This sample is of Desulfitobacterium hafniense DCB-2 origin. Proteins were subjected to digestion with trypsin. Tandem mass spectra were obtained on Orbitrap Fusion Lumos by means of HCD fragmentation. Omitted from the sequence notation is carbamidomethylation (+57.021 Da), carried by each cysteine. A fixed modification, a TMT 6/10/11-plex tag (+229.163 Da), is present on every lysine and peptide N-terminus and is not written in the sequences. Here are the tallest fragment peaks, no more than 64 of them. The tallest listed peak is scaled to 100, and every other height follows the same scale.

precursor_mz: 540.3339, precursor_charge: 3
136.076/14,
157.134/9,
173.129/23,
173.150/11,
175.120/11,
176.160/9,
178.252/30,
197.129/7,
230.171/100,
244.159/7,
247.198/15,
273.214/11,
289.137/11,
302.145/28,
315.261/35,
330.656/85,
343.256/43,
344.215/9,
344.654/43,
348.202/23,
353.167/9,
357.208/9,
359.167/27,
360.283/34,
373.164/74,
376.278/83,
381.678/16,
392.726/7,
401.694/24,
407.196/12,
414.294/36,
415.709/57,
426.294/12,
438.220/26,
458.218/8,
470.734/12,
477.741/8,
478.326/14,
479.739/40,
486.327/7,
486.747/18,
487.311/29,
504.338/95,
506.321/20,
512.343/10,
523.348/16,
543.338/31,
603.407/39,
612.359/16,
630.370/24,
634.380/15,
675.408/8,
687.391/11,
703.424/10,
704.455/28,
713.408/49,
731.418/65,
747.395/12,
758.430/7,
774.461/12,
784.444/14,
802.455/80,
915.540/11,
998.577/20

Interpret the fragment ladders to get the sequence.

A precursor at m/z 540.3339 with charge 3+ means a neutral mass of 1617.980 Da.

The y series is read from the C-terminus and starts from water plus a proton (19.018):
y1 376.278: +357.260 = K(+229.16)
y2 504.338: +128.060 = Q
y3 603.407: +99.069 = V
y4 704.455: +101.048 = T
Delta mass, final y ion to intact peptide (MH+): 914.53 = an unread stretch

We read the b series from the N-terminus, starting from a proton (1.007):
b1 343.256: +342.249 = L/I with the terminal +229.16
b2 414.294: +71.038 = A
b3 543.338: +129.044 = E
b4 630.370: +87.032 = S
b5 731.418: +101.048 = T
b6 802.455: +71.037 = A
b7 915.540: +113.085 = L/I

The peptide in the match is LAESTALTVQK, at 1617.971 Da by calculation. These steps cannot tell L from I.

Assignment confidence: 0.99
Annotation: 230.171 intact tag, 244.159 y2-NH3^2+, 315.261 a1, 343.256 b1, 344.215 y4-NH3^2+, 376.278 y1, 414.294 b2, 486.327 y2-H2O, 487.311 y2-NH3, 504.338 y2, 543.338 b3, 603.407 y3, 612.359 b4-H2O, 630.370 b4, 703.424 a5, 704.455 y4, 713.408 b5-H2O, 731.418 b5, 774.461 a6, 784.444 b6-H2O, 802.455 b6, 915.540 b7, 998.577 b8-H2O